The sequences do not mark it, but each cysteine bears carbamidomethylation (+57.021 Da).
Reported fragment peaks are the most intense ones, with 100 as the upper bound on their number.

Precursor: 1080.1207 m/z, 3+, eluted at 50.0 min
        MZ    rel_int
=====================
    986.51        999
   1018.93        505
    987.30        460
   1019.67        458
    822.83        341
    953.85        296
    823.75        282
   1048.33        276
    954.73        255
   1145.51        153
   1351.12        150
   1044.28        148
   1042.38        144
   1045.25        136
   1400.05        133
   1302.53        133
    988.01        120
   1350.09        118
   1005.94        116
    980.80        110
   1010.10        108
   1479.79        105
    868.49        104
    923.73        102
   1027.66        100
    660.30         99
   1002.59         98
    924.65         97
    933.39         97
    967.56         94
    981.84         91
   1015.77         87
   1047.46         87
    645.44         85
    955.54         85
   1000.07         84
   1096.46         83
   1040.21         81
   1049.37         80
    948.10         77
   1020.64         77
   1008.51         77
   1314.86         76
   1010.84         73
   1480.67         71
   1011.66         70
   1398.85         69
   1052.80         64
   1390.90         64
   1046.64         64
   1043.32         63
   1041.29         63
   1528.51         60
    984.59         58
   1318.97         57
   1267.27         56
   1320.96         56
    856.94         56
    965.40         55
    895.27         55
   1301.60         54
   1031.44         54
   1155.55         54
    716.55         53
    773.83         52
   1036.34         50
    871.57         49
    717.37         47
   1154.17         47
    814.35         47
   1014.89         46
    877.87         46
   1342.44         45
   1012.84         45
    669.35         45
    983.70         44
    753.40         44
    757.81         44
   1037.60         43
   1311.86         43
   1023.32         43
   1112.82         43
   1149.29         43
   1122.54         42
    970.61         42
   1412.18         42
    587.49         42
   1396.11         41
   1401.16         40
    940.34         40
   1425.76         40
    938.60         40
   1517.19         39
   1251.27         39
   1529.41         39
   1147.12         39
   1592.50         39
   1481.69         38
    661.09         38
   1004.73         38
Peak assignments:
716.55 → y(6)
660.30 → y(13) 2+
822.83 → y(16) 2+ +PLD
1145.51 → y(21) 2+
1267.27 → y(23) 2+ +QD
933.39 → y(25) 3+ +PS[Phospho]
986.51 → y(26) 3+ +C
1018.93 → y(27) 3+ +P
1036.34 → b(9)
1302.53 → y(13)-NH3
1047.46 → precursor-H3PO4 3+
Candidates, best first:
1. IAPCPS[Phospho]QDSLY[Phospho]SDPLDSTSAQ[Deamidated]AGEGVQRK | 70%
2. IAPCPS[Phospho]QDSLY[Phospho]SDPLDSTSAQAGEGVQ[Deamidated]RK | 15%
From protein: Docking protein 1 (DOK1, Q99704) | Taxon: Homo sapiens

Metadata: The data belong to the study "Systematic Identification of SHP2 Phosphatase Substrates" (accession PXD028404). Organism(s): Homo sapiens. Sample details: strain: HEK293 SHP2 knockout; material: cells; genotype: SHP2 C459S/D425A substrate-trapping mutant; treatment: EGF. Proteins were cut into peptides with trypsin. Spectra were acquired by CID fragmentation; the instrument was LTQ Orbitrap Velos. Expect fragment mass errors of up to 0.5 m/z.